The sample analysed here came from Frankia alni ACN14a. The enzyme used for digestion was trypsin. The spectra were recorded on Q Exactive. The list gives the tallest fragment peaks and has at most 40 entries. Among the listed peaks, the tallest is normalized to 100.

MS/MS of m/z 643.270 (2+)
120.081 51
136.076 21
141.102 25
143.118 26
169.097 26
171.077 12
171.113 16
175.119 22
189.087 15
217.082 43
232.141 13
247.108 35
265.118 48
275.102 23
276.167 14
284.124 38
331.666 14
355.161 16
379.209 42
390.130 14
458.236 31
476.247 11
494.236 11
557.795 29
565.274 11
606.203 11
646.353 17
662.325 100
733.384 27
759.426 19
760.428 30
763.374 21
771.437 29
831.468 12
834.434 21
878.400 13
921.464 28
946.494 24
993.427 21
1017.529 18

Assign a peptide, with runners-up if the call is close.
{"EYDDTPADFGR": "99%"}

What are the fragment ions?
  175.119 y1
  232.141 y2
  379.209 y3
  494.236 y4
  565.274 y5
  662.325 y6
  331.666 y6++
  763.374 y7
  878.400 y8
  993.427 y9
  275.102 b2-H2O
  390.130 b3-H2O
  606.203 b5-H2O
  265.118 a2
  141.102 int PA-CO
  169.097 int PA
  284.124 int PAD
  120.081 Imm-F
  136.076 Imm-Y
Likely also present: TDFSTSGLAETR, 2+, precursor 642.81. Ions: b2 217.082, y2 276.167, y4 476.247, y6 646.353, y7 733.384, y8 834.434, y9 921.464